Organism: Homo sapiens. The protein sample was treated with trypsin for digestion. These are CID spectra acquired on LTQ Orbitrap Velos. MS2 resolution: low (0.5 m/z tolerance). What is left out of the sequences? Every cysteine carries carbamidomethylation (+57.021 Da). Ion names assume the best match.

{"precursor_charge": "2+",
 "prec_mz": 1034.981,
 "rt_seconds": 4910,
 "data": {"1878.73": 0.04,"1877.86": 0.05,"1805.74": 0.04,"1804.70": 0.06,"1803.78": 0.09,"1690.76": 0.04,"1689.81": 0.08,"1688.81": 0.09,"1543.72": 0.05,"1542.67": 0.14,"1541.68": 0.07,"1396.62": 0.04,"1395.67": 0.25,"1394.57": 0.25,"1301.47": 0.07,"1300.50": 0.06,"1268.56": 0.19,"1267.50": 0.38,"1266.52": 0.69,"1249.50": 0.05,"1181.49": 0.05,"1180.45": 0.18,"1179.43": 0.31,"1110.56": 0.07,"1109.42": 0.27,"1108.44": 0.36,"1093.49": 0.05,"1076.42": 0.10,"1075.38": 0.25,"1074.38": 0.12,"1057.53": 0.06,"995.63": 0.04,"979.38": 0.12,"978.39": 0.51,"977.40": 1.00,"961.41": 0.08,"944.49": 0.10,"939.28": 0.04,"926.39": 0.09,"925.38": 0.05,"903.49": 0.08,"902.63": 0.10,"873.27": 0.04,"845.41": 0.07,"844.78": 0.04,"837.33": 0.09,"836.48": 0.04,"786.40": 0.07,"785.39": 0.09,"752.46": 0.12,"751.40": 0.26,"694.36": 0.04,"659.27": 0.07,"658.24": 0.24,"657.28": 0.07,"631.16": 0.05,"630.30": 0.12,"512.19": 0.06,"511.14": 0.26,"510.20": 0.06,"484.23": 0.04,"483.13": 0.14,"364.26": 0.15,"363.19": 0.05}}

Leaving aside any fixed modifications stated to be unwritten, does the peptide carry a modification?
No modifications to list.

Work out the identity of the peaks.
mz,ion
694.36,y5
751.40,y6
977.40,y8
1108.44,y9
1179.43,y10
1266.52,y11
1394.57,y12
1541.68,y13
1688.81,y14
844.78,y14 2+
1803.78,y15
902.63,y15 2+
961.41,b8
1249.50,y11-NH3
363.19,b3-H2O
510.20,b4-H2O
511.14,b4-NH3
657.28,b5-H2O
658.24,b5-NH3
785.39,b6-H2O
873.27,b7-NH3
944.49,b8-NH3
1074.38,b9-H2O
1075.38,b9-NH3
1300.50,b11-H2O
1301.47,b11-NH3
1877.86,b16-NH3
512.19,b4-NH3 M+1
659.27,b5-NH3 M+1
752.46,y6 M+1
978.39,y8 M+1
1076.42,b9-NH3 M+1
1109.42,y9 M+1
1180.45,y10 M+1
1267.50,y11 M+1
1395.67,y12 M+1
1689.81,y14 M+1
1804.70,y15 M+1
1878.73,b16-NH3 M+1

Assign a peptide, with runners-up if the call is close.
QHDFFKSAMPEGYVQER
How sure: near certain, 99%

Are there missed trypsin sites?
1 missed: after K6.

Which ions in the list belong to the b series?
b8.

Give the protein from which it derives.
Green fluorescent protein (GFP, P42212, Aequorea victoria), residues 80 to 96.

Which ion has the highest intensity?
m/z 977.40 corresponds to y8, i.e. the last 8 residues (PEGYVQER), charge 1+.